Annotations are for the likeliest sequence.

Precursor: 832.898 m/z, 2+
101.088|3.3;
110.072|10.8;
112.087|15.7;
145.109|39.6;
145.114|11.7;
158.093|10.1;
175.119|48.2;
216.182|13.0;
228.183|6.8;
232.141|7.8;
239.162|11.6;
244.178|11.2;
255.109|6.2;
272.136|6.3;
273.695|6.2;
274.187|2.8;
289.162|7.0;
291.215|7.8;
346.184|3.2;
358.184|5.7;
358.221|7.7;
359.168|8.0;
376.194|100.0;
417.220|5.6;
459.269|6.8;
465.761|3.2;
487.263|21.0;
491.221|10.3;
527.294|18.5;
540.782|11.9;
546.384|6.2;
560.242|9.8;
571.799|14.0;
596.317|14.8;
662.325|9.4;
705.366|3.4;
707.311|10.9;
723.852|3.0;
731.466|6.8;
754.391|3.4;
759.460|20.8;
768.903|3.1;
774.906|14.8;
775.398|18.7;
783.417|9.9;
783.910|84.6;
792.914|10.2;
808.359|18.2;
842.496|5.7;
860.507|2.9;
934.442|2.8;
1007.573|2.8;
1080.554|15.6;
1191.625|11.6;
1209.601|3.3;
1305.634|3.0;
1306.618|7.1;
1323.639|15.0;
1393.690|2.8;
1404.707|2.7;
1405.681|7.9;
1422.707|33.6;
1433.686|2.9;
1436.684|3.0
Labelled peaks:
  175.119 y1 +R
  289.162 y2 +N
  376.194 y3 +S
  491.221 y4 +D
  244.178 b1 +(+144.10)-V
  358.221 b2 +N
  487.263 b3 +E
  759.460 b4 +K(+144.10)
  860.507 b5 +T
  1007.573 b6 +F
  158.093 y1-NH3
  272.136 y2-NH3
  358.184 y3-H2O
  359.168 y3-NH3
  560.242 y5-H3PO4
  707.311 y6-H3PO4
  808.359 y7-H3PO4
  1080.554 y8-H3PO4
  540.782 y8-H3PO4^2+
  1209.601 y9-H3PO4
  1323.639 y10-H3PO4
  662.325 y10-H3PO4^2+
  842.496 b5-H2O
  1191.625 b8-H3PO4
  596.317 b8-H3PO4^2+
  216.182 a1
  459.269 a3
  731.466 a4
  783.910 precursor-H3PO4^2+
  112.087 imm(R-NH3)
  145.109 intact tag
Top candidate: (+144.10)-VNEK(+144.10)TFS(+79.97)DSNR
Estimated confidence: very strong
Competing matches: none in contention
Modifications: an iTRAQ 4-plex tag on the N-terminus, an iTRAQ 4-plex tag on K4 and phosphorylation on S7 | Molecular formula: C61[13C]6H110N19[15N]2O26P | Theoretical neutral mass: 1663.7810 Da | Share of listed intensity explained: 68% | Protein match: Tyrosine-protein phosphatase non-receptor type 13 (Ptpn13, Q64512) | Position in protein: 1280-1290 | Protein's organism: Mus musculus | Order not shown by the fragments: none

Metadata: The sample was taken from Mus musculus. Urea/thiourea lysis, reduction/alkylation, trypsin digestion, 4-plex iTRAQ labelling, phosphopeptide enrichment into single, multi and non-phosphorylated pools, offline HILIC fractionation (10 fractions), DDA on Q Exactive Plus. Recorded for this sample: material: primary astrocytes; extract: singly phosphorylated peptides; fraction: 2. The digest was prepared with trypsin.